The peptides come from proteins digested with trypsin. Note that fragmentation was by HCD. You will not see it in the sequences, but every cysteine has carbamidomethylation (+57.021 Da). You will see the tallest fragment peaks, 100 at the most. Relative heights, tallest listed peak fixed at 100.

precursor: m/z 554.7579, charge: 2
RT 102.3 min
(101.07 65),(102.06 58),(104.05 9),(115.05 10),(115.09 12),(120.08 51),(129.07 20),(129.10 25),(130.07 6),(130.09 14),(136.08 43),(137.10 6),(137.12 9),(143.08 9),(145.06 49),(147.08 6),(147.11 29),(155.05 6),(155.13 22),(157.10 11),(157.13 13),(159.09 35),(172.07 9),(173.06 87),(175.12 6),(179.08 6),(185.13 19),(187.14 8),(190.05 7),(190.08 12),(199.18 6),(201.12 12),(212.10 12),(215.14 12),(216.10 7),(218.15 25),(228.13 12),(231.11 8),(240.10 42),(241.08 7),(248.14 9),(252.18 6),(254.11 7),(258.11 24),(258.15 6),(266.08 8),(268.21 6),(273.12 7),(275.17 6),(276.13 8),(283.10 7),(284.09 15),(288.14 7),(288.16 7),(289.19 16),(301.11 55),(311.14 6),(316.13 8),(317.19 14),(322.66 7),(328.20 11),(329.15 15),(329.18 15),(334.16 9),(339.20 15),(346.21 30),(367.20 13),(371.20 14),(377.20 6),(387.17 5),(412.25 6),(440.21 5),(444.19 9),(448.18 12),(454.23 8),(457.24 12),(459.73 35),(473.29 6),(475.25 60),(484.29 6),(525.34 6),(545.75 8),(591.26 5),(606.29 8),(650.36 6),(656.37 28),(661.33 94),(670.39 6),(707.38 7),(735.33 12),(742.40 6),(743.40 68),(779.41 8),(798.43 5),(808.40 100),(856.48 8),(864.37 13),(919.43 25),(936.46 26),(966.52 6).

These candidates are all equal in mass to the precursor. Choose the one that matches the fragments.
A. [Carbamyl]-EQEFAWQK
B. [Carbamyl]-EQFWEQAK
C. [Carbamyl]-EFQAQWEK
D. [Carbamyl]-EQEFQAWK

Candidate B.

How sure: high
Assigned peaks: 101.07 -> immonium Q | 102.06 -> immonium E | 120.08 -> immonium F | 129.10 -> y1-H2O | 130.09 -> y1-NH3 | 145.06 -> a1 | 147.11 -> y1 | 159.09 -> immonium W | 173.06 -> b1 | 201.12 -> y2-NH3 | 218.15 -> y2 | 240.10 -> int EQ-H2O | 248.14 -> int QF-CO | 258.11 -> int EQ | 273.12 -> a2 | 276.13 -> int QF | 283.10 -> b2-H2O | 284.09 -> b2-NH3 | 288.14 -> int WE-CO | 301.11 -> b2 | 311.14 -> int EQA-H2O | 316.13 -> int WE | 322.66 -> y5-NH3++ | 328.20 -> y3-H2O | 329.15 -> int EQA | 329.18 -> y3-NH3 | 334.16 -> int FW | 346.21 -> y3 | 444.19 -> int WEQ | 448.18 -> b3 | 457.24 -> y4-H2O | 459.73 -> y7-H2O++ | 475.25 -> y4 | 545.75 -> prec-H2O++ | 591.26 -> int QFWE | 661.33 -> y5 | 808.40 -> y6 | 919.43 -> y7-NH3 | 936.46 -> y7